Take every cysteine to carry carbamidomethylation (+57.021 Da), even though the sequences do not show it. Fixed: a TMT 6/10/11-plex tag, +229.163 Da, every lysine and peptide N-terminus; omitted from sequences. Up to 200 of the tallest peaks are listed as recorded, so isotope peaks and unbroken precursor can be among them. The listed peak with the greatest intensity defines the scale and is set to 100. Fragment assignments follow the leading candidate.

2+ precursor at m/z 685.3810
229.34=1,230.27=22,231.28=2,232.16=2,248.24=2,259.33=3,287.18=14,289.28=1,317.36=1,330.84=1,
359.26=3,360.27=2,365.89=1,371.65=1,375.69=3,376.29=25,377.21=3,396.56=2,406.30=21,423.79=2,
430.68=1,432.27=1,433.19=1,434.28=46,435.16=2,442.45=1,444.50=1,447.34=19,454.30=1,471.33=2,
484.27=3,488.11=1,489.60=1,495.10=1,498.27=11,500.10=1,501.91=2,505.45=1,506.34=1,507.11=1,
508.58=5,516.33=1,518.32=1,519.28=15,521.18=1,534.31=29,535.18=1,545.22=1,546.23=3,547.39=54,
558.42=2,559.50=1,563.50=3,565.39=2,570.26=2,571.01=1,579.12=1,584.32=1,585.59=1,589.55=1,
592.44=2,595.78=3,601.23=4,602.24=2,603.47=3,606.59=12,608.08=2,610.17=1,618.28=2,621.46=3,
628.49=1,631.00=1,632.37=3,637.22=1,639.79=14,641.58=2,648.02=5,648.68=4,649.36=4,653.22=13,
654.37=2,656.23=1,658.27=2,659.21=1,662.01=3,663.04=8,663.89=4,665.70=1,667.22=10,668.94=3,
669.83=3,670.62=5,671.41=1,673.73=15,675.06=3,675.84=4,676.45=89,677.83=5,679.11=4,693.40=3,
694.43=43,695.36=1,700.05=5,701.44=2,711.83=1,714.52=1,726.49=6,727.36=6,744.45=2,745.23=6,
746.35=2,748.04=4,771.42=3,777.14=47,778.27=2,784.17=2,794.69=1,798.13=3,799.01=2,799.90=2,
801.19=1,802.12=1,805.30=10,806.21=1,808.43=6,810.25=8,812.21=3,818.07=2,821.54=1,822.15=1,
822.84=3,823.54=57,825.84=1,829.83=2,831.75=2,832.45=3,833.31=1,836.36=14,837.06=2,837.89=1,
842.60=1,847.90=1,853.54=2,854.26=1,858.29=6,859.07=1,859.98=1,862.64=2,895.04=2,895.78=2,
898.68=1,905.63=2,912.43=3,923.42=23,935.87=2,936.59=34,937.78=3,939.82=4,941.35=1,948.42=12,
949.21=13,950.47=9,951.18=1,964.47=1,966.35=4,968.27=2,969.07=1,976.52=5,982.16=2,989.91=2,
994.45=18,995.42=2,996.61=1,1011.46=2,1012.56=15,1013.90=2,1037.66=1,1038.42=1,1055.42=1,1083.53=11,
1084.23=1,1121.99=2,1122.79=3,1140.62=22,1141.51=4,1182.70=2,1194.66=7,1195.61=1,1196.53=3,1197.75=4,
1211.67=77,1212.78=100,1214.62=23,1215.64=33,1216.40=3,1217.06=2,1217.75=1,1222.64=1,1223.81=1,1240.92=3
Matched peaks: y(5) at 823.54 | b(3) at 547.39 | b(2) at 434.28 | y(4) at 694.43 | y(6) at 936.59 | y(3) at 534.31 | y(1) at 376.29 | b(6) at 923.42 | a(2) at 406.30 | y(2) at 447.34 | b(7) at 994.45 | a(3) at 519.28 | b(1) at 287.18 | b(5) at 836.36 | y(7) at 1083.53 | a(5) at 808.43 | b(7)-H2O at 976.52 | y(6) M+1 at 937.78 | y(1)-NH3 at 359.26 | y(1) M+1 at 377.21 | b(2) M+1 at 435.16 | b(7) M+1 at 995.42 | y(4) M+1 at 695.36 | y(3) M+1 at 535.18
Peptide: GFIECSAK
Assignment confidence: 0.99
Precursor error: -0.2 ppm; Bonds covered: 7 of 7; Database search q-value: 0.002; Source protein: Ras-related protein Rap-1 (PAPYR_7758, A0ABQ8UHZ1); Residues: 143-150; Organism: Paratrimastix pyriformis; Order not shown by the fragments: none

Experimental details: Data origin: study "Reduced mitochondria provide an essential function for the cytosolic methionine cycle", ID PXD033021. The sample was sourced from Paratrimastix pyriformis. The sample: material: cells; tmt channels: differential centrifugation subcellular fractions (LOPIT). Protein digestion was performed with trypsin. Fragmentation by CID; spectra measured on Orbitrap Fusion. The fragment scans are low resolution (about ±0.5 m/z).